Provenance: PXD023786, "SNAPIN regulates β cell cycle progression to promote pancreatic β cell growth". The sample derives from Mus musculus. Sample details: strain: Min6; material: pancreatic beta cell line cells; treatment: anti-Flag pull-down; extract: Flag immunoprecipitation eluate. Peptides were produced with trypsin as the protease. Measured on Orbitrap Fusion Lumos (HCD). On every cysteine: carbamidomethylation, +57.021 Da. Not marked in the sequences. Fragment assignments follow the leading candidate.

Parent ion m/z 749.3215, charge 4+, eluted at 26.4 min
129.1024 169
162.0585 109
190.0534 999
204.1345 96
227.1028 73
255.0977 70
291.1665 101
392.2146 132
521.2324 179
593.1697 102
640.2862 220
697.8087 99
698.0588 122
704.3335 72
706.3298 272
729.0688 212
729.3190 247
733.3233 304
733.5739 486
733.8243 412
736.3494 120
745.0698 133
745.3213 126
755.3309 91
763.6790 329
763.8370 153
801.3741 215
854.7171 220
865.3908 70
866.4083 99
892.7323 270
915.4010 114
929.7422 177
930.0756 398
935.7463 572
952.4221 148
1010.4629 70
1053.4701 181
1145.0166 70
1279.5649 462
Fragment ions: 204.1345 y2 +GK; 291.1665 y3 +S; 392.2146 y4 +T; 736.3494 y7 +NTE; 865.3908 y8 +E; 952.4221 y9 +S; 1053.4701 y10 +T; 1279.5649 y12 +PE; 640.2862 y12++; 704.3335 y13++ +K; 706.3298 y19+++; 1145.0166 y21++ +GD; 763.6790 y21+++; 801.3741 y22+++ +L; 854.7171 y23+++ +C; 892.7323 y24+++ +N; 935.7463 y25+++ +E; 190.0534 b1 +[Acetyl]-M[Oxidation]; 593.1697 b4 +ENC; 129.1024 y1-H2O; 255.0977 b2-CH4SO; 162.0585 a1; 733.3233 precursor-CH4SO++++; 745.0698 precursor-NH3++++; 227.1028 internal-PE; 733.5739 precursor-CH4SO++++ 13C; 733.8243 precursor-CH4SO++++ 13C2; 745.3213 precursor-NH3++++ 13C
Best match: [Acetyl]-M[Oxidation]ENCLGDSRHEAEKPETSENTETSGK (confidence 99%)
Modifications: acetylation on the N-terminus and oxidation on M1
Theoretical neutral mass: 2993.2615 Da
Explained intensity: 77%
Bonds covered: 15 of 25
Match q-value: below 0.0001
Protein's organism: Mus musculus
Measured neutral mass: 2993.257 Da
Order not fixed by the main ion series: G6-D7, S8-E13, P15-E16, N20-E22, G25-K26